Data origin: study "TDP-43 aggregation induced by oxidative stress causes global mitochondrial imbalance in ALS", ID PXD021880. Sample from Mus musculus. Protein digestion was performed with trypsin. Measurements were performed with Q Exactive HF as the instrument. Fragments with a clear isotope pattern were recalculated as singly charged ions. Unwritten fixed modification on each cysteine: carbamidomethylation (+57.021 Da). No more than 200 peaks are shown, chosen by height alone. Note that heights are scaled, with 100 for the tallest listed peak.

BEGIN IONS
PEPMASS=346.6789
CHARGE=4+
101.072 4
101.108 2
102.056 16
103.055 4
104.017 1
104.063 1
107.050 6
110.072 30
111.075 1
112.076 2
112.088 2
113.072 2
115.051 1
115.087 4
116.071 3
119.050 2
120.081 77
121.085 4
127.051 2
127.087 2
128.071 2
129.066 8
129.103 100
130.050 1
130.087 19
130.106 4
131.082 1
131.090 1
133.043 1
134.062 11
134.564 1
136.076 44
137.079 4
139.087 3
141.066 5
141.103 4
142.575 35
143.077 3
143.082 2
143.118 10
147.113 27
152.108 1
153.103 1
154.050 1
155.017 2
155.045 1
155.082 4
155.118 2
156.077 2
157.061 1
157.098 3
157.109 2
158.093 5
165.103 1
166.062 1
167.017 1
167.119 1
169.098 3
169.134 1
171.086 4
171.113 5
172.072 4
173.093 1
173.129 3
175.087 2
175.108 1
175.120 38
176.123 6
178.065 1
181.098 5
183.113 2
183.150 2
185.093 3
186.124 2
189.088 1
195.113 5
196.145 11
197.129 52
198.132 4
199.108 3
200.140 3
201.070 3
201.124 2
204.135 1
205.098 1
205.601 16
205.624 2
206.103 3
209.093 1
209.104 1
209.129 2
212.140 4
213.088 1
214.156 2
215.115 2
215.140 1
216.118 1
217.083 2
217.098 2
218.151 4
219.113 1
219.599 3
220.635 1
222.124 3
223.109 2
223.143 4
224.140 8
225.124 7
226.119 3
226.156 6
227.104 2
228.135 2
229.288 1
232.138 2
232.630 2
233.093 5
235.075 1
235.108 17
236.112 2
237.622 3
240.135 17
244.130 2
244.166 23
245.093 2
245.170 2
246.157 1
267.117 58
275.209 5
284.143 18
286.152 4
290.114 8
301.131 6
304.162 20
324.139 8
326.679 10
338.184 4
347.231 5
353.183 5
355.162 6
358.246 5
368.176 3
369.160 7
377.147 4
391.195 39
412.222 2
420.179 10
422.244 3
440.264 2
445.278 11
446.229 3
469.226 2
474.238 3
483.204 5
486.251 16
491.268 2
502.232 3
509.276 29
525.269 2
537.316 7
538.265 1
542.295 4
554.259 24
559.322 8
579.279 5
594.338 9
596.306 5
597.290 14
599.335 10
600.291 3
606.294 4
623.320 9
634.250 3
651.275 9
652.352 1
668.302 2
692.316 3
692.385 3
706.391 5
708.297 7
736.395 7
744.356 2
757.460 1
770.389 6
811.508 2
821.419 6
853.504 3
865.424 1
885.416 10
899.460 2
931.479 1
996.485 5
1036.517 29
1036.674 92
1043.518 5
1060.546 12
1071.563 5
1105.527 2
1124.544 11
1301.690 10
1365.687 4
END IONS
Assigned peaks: 101.072 a1, 101.108 imm. K, 102.056 imm. E, 120.081 imm. F, 121.085 imm. F isotope, 129.103 y1-H2O, 130.087 y1-NH3, 130.106 y1-H2O isotope, 131.090 y1-NH3 isotope, 147.113 y1, 214.156 a2, 224.140 b2-H2O, 225.124 b2-NH3, 275.209 y2, 353.183 b3-H2O, 358.246 y3-CH4SO, 422.244 y3, 445.278 y4-CH4SO, 491.268 y4-H2O, 509.276 y4, 559.322 y5-CH4SO, 596.306 b5-H2O, 597.290 b5-NH3, 606.294 y5-NH3, 623.320 y5, 706.391 y6-CH4SO, 744.356 b6-NH3, 770.389 y6, 821.419 y7-CH4SO, 885.416 y7, 996.485 y8-NH3, 1124.544 y9-H2O
Possible sequences:
  QLEKDFNSM[Oxidation]KK (secure, 99%)
Modified residues: oxidation on M9
Intensity explained: 28%
Measured neutral mass: 1382.686 Da